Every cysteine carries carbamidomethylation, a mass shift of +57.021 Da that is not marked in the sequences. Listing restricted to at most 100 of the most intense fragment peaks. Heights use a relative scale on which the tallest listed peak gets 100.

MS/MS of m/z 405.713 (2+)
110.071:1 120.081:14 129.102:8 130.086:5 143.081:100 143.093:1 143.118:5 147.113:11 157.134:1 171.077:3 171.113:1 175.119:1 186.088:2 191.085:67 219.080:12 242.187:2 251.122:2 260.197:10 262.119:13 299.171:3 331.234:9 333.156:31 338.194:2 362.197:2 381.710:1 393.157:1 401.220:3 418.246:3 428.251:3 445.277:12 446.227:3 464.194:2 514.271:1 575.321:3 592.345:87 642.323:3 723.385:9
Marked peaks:
147.113 → y_1
260.197 → y_2
331.234 → y_3
445.277 → y_4
592.345 → y_5
723.385 → y_6
362.197 → y_6(2+)
219.080 → b_2
129.102 → y_1-H2O
130.086 → y_1-NH3
242.187 → y_2-H2O
428.251 → y_4-NH3
575.321 → y_5-NH3
191.085 → a_2
186.088 → int. NA
262.119 → int. FN
299.171 → int. NAL
333.156 → int. FNA
393.157 → int. MFN
464.194 → int. MFNA
120.081 → imm(F)
Suggested sequence: SMFNALK [99%]
Bonds covered: 6 of 6
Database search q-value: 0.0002
Observed mass: 809.411 Da

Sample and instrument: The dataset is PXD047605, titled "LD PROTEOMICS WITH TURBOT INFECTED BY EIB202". Taxonomy: Scophthalmus maximus. Conditions of this sample: material: liver lipid droplets; time: 48 hours post-injection; treatment: PBS injection (control). Peptides were generated by digestion with trypsin. Fragmentation: HCD; instrument: Q Exactive HF.